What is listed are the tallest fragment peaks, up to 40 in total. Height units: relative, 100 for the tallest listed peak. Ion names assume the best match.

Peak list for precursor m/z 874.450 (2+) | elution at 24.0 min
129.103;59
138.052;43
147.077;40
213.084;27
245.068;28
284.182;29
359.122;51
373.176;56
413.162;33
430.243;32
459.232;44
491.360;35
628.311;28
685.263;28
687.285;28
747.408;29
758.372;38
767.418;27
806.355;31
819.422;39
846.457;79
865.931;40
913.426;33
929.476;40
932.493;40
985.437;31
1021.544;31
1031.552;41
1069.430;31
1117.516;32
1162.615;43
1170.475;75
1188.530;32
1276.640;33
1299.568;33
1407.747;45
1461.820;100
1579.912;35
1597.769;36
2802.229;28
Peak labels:
- y7, 819.422
- y8, 932.493
- y9, 1031.552
- y10, 1162.615
- y11, 1276.640
- b8, 929.476
- y1-H2O, 129.103
- precursor-NH3 2+, 865.931
Candidate: KVDENMVIDETLDVK (prob. 90%)
Backbone bonds with an ion: 5 of 14; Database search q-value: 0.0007; Neutral mass: 1746.885 Da; Residues the ladder does not order: K1-E4, D9-K15

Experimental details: The sample was obtained from Homo sapiens. Sample preparation did not include digestion with a protease. Measurements were performed with TripleTOF 5600 as the instrument.